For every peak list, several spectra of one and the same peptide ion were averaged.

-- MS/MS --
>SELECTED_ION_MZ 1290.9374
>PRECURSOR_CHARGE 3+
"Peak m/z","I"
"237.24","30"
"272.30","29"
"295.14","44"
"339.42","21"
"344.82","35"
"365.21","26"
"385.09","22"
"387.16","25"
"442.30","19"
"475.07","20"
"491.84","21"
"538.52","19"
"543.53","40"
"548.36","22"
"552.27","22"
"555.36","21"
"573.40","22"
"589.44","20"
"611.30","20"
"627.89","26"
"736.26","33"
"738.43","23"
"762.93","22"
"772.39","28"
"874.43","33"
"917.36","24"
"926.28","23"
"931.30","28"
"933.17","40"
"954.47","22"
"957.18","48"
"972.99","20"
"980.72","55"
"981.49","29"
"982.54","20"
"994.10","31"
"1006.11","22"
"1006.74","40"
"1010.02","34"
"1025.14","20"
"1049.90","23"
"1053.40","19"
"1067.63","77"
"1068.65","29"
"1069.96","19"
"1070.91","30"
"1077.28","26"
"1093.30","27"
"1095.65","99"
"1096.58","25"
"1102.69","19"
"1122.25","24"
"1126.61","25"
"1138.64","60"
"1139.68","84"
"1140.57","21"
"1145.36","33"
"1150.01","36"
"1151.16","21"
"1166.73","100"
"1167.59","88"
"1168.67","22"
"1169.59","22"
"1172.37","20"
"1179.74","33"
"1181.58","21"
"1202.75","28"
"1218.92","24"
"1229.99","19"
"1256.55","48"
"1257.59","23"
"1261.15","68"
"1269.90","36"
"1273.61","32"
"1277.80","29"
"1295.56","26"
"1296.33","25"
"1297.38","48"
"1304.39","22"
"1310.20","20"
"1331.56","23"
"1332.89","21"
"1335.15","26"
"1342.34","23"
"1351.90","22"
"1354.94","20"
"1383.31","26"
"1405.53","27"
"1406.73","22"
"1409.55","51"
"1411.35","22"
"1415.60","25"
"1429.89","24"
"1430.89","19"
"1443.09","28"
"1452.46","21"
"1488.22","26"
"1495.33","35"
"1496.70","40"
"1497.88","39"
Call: RPVVHVFFIAPGC(cam)C(cam)YTGYSYSNNNSPFYMGIPR
Certainty: near certain
Other candidates: none
Modified residues: carbamidomethylation on C13 and carbamidomethylation on C14; Chemical formula: C177H252N46O47S3; Theoretical neutral mass: 3869.7905 Da; Bond coverage: 16 of 32; Protein match: Ribosomal RNA large subunit methyltransferase M (rlmM, P0ADR6); Species: Escherichia coli
Peaks accounted for: 272.30 = y2, 295.14 = b5^2+, 344.82 = b6^2+, 385.09 = y3, 442.30 = y4, 491.84 = b8^2+, 548.36 = b9^2+, 555.36 = y5-18, 573.40 = y5, 589.44 = b5, 736.26 = y6, 980.72 = y8, 1067.63 = y9, 1068.65 = y9 13C, 1095.65 = b9, 1096.58 = b9 13C, 1166.73 = b10, 1167.59 = b10 13C, 1181.58 = y10, 1295.56 = y11, 1409.55 = y12, 1496.70 = y13, 1497.88 = y13 13C

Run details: Derived from Escherichia coli. The spectra were recorded with HCD fragmentation. The fragment scans are low resolution (about ±0.5 m/z).